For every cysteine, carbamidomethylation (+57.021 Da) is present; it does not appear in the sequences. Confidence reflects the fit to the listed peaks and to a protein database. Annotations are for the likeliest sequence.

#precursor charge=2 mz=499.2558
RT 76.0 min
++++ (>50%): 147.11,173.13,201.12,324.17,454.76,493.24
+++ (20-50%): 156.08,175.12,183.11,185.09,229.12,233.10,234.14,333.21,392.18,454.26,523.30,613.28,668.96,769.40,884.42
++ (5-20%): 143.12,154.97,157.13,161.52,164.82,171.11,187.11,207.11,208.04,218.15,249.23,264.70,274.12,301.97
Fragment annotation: 147.11 (y1); 493.24 (y4); 201.12 (a2); 229.12 (b2); 769.40 (y6); 884.42 (y7); 333.21 (y3); 392.18 (b3); 234.14 (y2)
Peptide: IDYICVSK (prob. 99%)
Mods: only the fixed ones; Precursor error: +2.0 ppm; Share of listed intensity explained: 35%; Cleavages seen: 7 of 7; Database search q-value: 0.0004; Species: Bdellovibrio bacteriovorus; Observed mass: 996.497 Da

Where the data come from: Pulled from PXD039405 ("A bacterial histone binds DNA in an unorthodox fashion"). Recorded for this sample: organism: Bdellovibrio bacteriovorus; material: cells; extract: whole cell extract; method: Q Exactive, HCD, 120 min gradient. Digestion of the proteins employed trypsin. The technique used to fragment the peptides was HCD.